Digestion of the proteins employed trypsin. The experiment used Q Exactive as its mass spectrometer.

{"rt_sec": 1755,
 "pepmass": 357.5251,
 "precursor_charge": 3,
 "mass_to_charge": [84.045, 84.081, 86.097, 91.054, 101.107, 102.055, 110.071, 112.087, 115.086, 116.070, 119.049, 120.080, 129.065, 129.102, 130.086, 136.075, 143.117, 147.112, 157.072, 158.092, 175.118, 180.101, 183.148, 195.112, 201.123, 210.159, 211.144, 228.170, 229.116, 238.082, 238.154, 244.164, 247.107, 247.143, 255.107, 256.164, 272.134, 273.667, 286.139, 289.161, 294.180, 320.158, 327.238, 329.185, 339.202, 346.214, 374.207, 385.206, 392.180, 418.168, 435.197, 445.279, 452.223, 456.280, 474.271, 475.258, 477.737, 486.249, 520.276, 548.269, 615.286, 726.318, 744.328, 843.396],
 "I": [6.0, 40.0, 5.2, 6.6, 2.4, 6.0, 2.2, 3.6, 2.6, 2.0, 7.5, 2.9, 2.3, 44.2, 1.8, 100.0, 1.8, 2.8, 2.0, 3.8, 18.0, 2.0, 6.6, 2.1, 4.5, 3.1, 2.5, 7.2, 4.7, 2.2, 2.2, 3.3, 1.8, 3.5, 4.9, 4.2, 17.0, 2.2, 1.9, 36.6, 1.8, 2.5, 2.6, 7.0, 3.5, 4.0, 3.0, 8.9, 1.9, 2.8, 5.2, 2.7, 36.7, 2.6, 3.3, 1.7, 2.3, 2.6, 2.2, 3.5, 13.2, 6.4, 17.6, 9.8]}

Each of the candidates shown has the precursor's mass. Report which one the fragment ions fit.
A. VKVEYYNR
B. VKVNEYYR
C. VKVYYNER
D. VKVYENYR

VKVEYYNR (A). Tally of matched b and y ions: 10 for A, 6 for B, 6 for C and 7 for D.

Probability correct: 99%
Peak labels: 136.08 = immonium Y, 84.08 = immonium K-NH3, 452.22 = y3, 289.16 = y2, 175.12 = y1, 744.33 = y5, 272.13 = y2-NH3, 615.29 = y4, 843.40 = y6, 228.17 = b2, 726.32 = y5-H2O, 102.06 = immonium E, 84.05 = immonium E-H2O, 435.20 = y3-NH3, 229.12 = int(VE), 201.12 = int(VE-CO), 158.09 = y1-NH3, 112.09 = immonium R-NH3, 210.16 = b2-H2O, 486.25 = y7^2, 327.24 = b3, 456.28 = b4, 211.14 = b2-NH3, 101.11 = immonium K, 477.74 = y7-NH3^2, 520.28 = int(KVEY), 392.18 = int(VEY)